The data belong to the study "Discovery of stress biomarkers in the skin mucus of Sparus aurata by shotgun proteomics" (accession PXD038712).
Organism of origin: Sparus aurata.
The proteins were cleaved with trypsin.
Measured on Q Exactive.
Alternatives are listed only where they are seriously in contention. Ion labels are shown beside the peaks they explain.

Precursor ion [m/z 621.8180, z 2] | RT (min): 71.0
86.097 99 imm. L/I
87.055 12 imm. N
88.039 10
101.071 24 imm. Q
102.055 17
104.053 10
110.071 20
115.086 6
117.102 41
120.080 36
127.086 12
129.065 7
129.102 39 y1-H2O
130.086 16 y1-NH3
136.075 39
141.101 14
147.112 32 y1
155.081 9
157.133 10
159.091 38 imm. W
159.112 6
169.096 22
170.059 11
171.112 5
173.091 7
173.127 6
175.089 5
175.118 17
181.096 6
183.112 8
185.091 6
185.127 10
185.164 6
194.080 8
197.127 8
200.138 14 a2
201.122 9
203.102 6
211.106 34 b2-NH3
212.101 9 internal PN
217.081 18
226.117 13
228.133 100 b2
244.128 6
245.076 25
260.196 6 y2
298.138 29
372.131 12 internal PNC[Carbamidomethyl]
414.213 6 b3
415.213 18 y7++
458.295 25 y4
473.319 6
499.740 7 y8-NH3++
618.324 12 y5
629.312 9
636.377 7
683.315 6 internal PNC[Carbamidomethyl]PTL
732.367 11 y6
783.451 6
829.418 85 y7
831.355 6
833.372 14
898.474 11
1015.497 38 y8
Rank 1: VQWPNC[Carbamidomethyl]PTLK, high
Modified residues: carbamidomethylation on C6
Theoretical neutral mass: 1241.6227 Da
Share of listed intensity explained: 55%
Bond coverage: 7 of 9
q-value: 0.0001
From protein: Cathepsin B (CTSB, A0A671UU89)
Location: 87-96
Protein's organism: Sparus aurata
Order not shown by the fragments: V1-Q2, P7-T8